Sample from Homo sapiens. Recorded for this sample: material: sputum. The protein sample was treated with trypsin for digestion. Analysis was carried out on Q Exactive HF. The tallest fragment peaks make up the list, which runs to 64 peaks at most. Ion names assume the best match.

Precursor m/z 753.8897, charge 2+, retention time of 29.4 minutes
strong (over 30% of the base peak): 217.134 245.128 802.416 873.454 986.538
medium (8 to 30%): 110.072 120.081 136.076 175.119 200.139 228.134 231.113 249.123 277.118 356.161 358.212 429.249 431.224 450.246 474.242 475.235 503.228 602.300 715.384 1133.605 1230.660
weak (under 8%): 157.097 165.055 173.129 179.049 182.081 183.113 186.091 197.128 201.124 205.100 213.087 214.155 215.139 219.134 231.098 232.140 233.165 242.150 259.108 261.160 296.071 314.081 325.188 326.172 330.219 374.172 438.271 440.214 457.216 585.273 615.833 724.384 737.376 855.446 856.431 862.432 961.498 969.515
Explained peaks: [(120.081, "imm. F"), (173.129, "internal-SI-28"), (175.119, "y1"), (183.113, "internal-SI-18"), (201.124, "internal-SI"), (214.155, "internal-IQ-28"), (217.134, "internal-FP-28"), (232.140, "y2"), (233.165, "internal-FL-28"), (242.150, "internal-IQ"), (245.128, "internal-FP"), (249.123, "a2"), (259.108, "b2-18"), (261.160, "internal-FL"), (277.118, "b2"), (356.161, "b3-18"), (358.212, "internal-PFL"), (374.172, "b3"), (429.249, "internal-PFLA"), (457.216, "y4-17"), (474.242, "y4"), (503.228, "b4-18"), (585.273, "y5-17"), (602.300, "y5"), (615.833, "y11(2+)"), (715.384, "y6"), (802.416, "y7"), (855.446, "y8-18"), (856.431, "y8-17"), (873.454, "y8"), (969.515, "y9-17"), (986.538, "y9"), (1133.605, "y10"), (1230.660, "y11")]
Call: Q(deam)FPFLASIQNQGR, 0.99
Modifications: deamidation on Q1; Calculated mass: 1505.7627 Da; Intensity explained: 79%; Bonds covered: 10 of 12; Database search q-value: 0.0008; Organism: Homo sapiens